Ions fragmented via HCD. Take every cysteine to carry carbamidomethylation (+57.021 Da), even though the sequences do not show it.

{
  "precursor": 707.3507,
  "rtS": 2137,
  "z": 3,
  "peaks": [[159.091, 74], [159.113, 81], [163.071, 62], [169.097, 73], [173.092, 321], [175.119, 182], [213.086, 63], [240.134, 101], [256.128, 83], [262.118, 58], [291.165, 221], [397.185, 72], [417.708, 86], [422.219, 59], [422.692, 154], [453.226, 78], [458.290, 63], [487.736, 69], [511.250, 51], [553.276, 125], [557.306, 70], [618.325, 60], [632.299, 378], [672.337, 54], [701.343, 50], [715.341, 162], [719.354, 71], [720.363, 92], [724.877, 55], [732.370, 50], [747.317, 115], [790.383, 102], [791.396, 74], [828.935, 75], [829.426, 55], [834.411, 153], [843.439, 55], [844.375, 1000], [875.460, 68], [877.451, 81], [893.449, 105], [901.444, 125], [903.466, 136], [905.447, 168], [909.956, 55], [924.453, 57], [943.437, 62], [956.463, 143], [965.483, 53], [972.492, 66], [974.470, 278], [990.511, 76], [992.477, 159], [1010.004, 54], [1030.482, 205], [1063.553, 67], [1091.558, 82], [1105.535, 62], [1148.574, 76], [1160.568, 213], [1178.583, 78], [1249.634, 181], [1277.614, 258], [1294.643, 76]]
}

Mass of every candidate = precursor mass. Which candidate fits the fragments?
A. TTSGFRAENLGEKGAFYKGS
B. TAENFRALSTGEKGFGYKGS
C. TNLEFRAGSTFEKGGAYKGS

It's B: TAENFRALSTGEKGFGYKGS. Match counts for b and y ions: 5 for A, 20 for B and 3 for C.

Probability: 0.99
Peak labels:
y2	163.071
b2	173.092
y5++	256.128
GFG internal	262.118
y3	291.165
y8++	422.219
y5	511.250
y14++	701.343
y7	715.341
b6	719.354
b7	790.383
y8	843.439
y17-NH3++	901.444
b8	903.466
y17++	909.956
y18-H2O++	965.483
y9	972.492
y18++	974.470
b9	990.511
y19++	1010.004
a10	1063.553
b10	1091.558
b11	1148.574
b12	1277.614